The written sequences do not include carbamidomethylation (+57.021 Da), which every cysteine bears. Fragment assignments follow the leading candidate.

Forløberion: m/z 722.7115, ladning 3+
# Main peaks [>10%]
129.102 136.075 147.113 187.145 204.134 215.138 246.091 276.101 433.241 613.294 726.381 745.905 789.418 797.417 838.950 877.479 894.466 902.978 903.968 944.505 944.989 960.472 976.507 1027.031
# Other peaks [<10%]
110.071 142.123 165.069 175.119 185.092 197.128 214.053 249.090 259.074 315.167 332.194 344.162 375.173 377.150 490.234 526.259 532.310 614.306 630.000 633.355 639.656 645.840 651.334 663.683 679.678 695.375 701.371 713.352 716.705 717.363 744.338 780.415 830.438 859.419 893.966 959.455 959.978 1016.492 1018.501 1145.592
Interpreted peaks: y1 +K at 147.11 | y2 +G at 204.13 | y3 +Q at 332.19 | y4 +T at 433.24 | y5 +V at 532.31 | y6 +T at 633.36 | y7 +F at 780.42 | y8 +P at 877.48 | y11++ +QRE at 645.84 | y13++ +SL at 745.91 | y14++ +S at 789.42 | y15++ +V at 838.95 | y16++ +Q at 902.98 | y17++ +M[+15.9949] at 976.51 | y17+++ at 651.33 | y18++ +T at 1027.03 | b2 +LT at 215.14 | b4 +M[+15.9949]Q at 490.23 | y1-H2O at 129.10 | y3-NH3 at 315.17 | y10-NH3 at 1145.59 | y15-NH3++ at 830.44 | y16-H2O++ at 893.97 | y16-NH3++ at 894.47 | y17-CH4SO++ at 944.51 | y18-NH3++ at 1018.50 | b2-H2O at 197.13 | b3-H2O at 344.16 | b8-NH3 at 859.42 | a2 at 187.15 | precursor-H2O+++ at 716.71 | int TM[+15.9949] at 249.09 | int M[+15.9949]Q at 276.10 | int TM[+15.9949]Q at 377.15
Peptide call: LTM[+15.9949]QVSSLQREPFTVTQGK
Probability: 0.99
Modifications: oxidation on M3; Theoretical neutral mass: 2165.1151 Da; Precursor mass error: -1.1 ppm; Matched intensity: 66%; Bond coverage: 15 of 18; Protein match: Protein DEK (Dek, Q7TNV0); Location: 70-88; Measured neutral mass: 2165.113 Da
Probably co-isolated: MNISRQEQDTYALSSYTR (3+), giving y1 at 175.12 | b2 at 246.09 | y4 at 526.26 | y5 at 613.29 | y6 at 726.38 | y7 at 797.42

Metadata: Species in the dataset: Homo sapiens and Mus musculus. Sample conditions: strain: C57BL/6; material: cerebellum; genotype: wild type; extract: whole tissue lysate (8 M urea); method: Orbitrap Exploris 480. Enzyme used for proteolysis: trypsin. Fragmentation = HCD.